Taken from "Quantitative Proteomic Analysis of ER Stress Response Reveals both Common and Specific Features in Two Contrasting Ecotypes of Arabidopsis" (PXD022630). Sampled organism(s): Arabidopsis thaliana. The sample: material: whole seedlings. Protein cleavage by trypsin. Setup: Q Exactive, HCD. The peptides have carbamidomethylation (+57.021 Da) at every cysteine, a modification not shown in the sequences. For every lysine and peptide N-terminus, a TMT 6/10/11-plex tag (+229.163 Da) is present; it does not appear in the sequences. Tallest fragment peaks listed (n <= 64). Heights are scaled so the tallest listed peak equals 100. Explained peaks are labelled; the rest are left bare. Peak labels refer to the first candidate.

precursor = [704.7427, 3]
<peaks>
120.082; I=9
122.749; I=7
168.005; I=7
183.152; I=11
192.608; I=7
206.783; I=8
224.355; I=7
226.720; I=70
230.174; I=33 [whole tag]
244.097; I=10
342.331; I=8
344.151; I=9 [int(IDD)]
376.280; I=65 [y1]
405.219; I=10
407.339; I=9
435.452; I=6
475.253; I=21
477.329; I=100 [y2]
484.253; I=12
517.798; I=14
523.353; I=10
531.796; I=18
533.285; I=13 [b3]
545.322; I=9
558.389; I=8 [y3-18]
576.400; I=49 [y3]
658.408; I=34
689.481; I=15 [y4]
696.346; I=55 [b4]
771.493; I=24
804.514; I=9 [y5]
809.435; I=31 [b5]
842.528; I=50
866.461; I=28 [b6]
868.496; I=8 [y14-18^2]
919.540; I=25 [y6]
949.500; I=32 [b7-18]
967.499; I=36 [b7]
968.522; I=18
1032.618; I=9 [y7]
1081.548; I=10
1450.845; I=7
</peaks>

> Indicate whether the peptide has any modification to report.
No, nothing to report.

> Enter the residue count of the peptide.
The peptide has 15 residues.

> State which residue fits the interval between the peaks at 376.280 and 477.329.
The residue matching the gap of 101.049 is threonine (T), residue mass 101.048.

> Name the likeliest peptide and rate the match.
ESSYIGTLIDDLVTK
Match confidence: confident, 99%